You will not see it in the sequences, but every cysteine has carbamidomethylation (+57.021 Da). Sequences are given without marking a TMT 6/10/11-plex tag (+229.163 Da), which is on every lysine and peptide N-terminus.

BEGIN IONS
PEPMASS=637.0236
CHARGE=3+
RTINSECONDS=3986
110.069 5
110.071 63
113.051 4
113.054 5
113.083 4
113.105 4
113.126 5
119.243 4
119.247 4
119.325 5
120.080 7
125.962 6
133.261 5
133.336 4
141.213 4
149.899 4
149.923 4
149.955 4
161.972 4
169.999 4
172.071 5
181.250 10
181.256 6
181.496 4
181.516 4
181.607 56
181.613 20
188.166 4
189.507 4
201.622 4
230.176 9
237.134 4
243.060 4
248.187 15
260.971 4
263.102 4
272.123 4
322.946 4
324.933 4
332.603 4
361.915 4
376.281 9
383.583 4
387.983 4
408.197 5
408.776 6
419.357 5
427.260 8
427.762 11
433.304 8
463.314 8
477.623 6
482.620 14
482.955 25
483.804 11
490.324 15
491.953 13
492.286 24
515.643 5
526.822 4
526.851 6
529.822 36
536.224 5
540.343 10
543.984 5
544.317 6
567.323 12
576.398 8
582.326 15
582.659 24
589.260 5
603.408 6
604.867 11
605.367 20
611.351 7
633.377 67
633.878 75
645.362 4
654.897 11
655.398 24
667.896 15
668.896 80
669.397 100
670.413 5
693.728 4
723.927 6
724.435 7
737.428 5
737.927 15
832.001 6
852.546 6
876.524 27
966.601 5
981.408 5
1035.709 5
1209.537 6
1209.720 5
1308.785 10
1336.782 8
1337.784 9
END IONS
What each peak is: nothing assigned
Candidates: unknown
Precursor neutral mass: 1908.049 Da

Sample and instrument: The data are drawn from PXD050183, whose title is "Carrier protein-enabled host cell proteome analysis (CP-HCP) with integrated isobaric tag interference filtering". Source organism: Escherichia coli. Experimental condition: strain: DH5-alpha; material: cell lysate digest; medium: LB broth. Proteolysis: trypsin. The spectra come from Orbitrap Fusion, and fragmentation was by HCD.